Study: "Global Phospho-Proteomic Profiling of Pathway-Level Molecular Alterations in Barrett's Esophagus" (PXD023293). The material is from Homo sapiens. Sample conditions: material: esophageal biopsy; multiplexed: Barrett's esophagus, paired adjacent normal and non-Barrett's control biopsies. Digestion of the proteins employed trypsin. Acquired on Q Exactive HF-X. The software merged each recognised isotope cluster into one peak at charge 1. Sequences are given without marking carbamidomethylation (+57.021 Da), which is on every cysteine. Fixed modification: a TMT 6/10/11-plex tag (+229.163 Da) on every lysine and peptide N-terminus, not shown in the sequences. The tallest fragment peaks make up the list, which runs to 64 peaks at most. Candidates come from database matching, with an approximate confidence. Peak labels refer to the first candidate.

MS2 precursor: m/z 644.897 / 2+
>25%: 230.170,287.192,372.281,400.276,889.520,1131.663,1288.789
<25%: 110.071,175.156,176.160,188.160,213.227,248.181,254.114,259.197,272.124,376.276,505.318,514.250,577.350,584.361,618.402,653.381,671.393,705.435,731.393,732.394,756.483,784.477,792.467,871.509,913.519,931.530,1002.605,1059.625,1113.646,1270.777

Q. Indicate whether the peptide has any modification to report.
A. No modification to report.

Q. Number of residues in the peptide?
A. Its length is 8 residues.

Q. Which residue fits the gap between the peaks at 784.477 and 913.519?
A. The observed gap, 129.042, agrees with the residue mass of glutamate (E), 129.043.

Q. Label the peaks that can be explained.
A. 376.276 -> y1 | 505.318 -> y2 | 618.402 -> y3 | 705.435 -> y4 | 792.467 -> y5 | 889.520 -> y6 | 1002.605 -> y7 | 287.192 -> b1 | 400.276 -> b2 | 584.361 -> b4 | 671.393 -> b5 | 784.477 -> b6 | 913.519 -> b7 | 871.509 -> y6-H2O | 653.381 -> b5-H2O | 259.197 -> a1 | 372.281 -> a2 | 756.483 -> a6 | 1288.789 -> precursor | 254.114 -> internal PSS-H2O | 272.124 -> internal PSS | 514.250 -> internal PSSIE | 230.170 -> whole tag

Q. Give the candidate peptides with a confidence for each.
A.
1. GLPSSIEK 0.99

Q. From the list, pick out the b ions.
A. b1, b2, b4, b5, b6 and b7.